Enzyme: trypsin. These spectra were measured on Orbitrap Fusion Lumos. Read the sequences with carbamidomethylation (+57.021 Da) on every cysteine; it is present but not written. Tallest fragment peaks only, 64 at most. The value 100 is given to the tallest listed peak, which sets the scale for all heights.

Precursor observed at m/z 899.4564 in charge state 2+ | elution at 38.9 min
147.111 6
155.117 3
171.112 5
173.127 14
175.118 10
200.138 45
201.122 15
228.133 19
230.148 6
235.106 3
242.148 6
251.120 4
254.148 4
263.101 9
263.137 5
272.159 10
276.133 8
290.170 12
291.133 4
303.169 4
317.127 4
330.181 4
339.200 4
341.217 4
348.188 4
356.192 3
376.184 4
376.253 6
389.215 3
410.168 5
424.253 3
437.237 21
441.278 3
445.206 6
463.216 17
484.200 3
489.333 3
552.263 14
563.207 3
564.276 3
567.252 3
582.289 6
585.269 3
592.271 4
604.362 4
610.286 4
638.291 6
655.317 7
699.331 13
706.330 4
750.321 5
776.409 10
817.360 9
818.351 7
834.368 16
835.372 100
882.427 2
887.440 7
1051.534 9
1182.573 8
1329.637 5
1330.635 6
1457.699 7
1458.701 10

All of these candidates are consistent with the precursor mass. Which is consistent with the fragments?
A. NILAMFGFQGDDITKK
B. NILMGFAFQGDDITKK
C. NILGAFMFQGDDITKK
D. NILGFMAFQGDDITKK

The answer is C.

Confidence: very high, 99%
Peak labels:
- 147.111: y1+ +K
- 376.253: y3+ +TK
- 489.333: y4+ +I
- 604.362: y5+ +D
- 776.409: y7+ +GD
- 1051.534: y9+ +FQ
- 1182.573: y10+ +M
- 1329.637: y11+ +F
- 1457.699: y13+ +GA
- 228.133: b2+ +NI
- 341.217: b3+ +L
- 887.440: y8-NH3+
- 200.138: a2+
- 242.148: internal LGA
- 276.133: internal GAF
- 389.215: internal LGAF
- 1330.635: y11+ isotope
- 1458.701: y13+ isotope